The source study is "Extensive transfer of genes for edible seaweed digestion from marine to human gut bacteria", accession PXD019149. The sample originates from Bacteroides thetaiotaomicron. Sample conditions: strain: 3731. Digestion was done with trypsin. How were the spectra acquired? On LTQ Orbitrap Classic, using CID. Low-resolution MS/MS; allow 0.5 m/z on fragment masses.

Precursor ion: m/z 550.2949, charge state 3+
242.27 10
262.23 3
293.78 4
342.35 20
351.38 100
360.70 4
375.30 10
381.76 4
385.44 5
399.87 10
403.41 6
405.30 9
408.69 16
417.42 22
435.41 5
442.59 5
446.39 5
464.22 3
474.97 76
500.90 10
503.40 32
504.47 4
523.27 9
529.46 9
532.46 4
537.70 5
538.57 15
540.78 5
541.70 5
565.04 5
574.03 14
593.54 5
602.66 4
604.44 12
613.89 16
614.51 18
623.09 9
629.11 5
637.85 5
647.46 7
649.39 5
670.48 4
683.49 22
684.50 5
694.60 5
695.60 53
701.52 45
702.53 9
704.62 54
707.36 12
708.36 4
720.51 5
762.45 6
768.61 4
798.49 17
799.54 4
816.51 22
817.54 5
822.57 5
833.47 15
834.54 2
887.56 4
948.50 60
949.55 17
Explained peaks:
  262.23 y2
  375.30 y3
  446.39 y4
  503.40 y5
  604.44 y6
  701.52 y7
  351.38 y7 2+
  816.51 y8
  887.56 y9
  500.90 y10 2+
  623.09 y12 2+
  704.62 y13 2+
  768.61 y14 2+
  242.27 b2
  405.30 b3
  649.39 b5
  762.45 b6
  381.76 b6 2+
  833.47 b7
  417.42 b7 2+
  948.50 b8
  474.97 b8 2+
  523.27 b9 2+
  574.03 b10 2+
  694.60 b13 2+
  683.49 y7-H2O
  342.35 y7-H2O 2+
  798.49 y8-H2O
  399.87 y8-H2O 2+
  613.89 y12-H2O 2+
  695.60 y13-H2O 2+
  504.47 y5 isotope
  684.50 y7-H2O isotope
  702.53 y7 isotope
  799.54 y8-H2O isotope
  817.54 y8 isotope
  834.54 b7 isotope
  949.55 b8 isotope
Matches:
* IKYPM[Oxidation]LADPTGALSR (confident)
Modifications: oxidation on M5 | Share of listed intensity explained: 81% | From protein: Alkyl hydroperoxide reductase C (ahpC, A0A6I0SCN1) | Organism: Bacteroides thetaiotaomicron | Order taken from the database: P4-M5, S14-R15